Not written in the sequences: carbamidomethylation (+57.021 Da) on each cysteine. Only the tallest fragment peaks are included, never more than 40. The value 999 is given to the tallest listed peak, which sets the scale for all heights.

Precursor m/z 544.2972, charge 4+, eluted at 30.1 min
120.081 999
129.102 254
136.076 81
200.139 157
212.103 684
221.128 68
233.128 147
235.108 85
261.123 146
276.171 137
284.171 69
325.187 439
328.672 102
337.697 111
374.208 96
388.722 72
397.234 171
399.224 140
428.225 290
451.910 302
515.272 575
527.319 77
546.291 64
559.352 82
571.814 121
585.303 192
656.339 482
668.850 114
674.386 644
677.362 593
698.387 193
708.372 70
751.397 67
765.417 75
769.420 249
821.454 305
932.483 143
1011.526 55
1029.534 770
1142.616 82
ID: FKLGLDFPNLPYLIDGSHK
P(correct): 0.99
Mods: none
Chemical formula: C104H156N24O27
Monoisotopic mass: 2173.1572 Da
Backbone bonds with an ion: 10 of 18
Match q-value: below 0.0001
Precursor neutral mass: 2173.160 Da
Residues whose order the peaks leave open: F1-K2, L3-D6, P8-N9, I14-D15, G16-S17, H18-K19
Peak identities:
120.081 999 Imm-F
129.102 254 y1-H2O
136.076 81 Imm-Y
200.139 157 ?
212.103 684 PN internal
221.128 68 ?
233.128 147 PY-CO internal
235.108 85 ?
261.123 146 PY internal
276.171 137 b2
284.171 69 y2
325.187 439 PNL internal
328.672 102 y6 2+
337.697 111 b6 2+
374.208 96 LPY internal
388.722 72 ?
397.234 171 ?
399.224 140 LGLD internal
428.225 290 y4
451.910 302 y12 3+
515.272 575 y9 2+
527.319 77 ?
546.291 64 ?
559.352 82 ?
571.814 121 y10 2+
585.303 192 PNLPY internal
656.339 482 y6
668.850 114 y12-NH3 2+
674.386 644 b6
677.362 593 y12 2+
698.387 193 PNLPYL internal
708.372 70 ?
751.397 67 ?
765.417 75 ?
769.420 249 y7
821.454 305 b7
932.483 143 y8
1011.526 55 y9-H2O
1029.534 770 y9
1142.616 82 y10

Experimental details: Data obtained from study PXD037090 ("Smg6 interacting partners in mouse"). organism=Mus musculus. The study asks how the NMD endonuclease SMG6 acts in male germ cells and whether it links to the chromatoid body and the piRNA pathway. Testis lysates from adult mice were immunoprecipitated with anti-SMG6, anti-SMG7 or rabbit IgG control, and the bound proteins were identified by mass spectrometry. Conditions of this sample: material: chromatoid body from testis; genotype: Smg6 germ-cell conditional knockout (Ngn3-Cre); extract: DDX4 immunoprecipitation (chromatoid body isolation). Proteolytic enzyme: trypsin. Which instrument and fragmentation? LTQ Orbitrap Elite and HCD.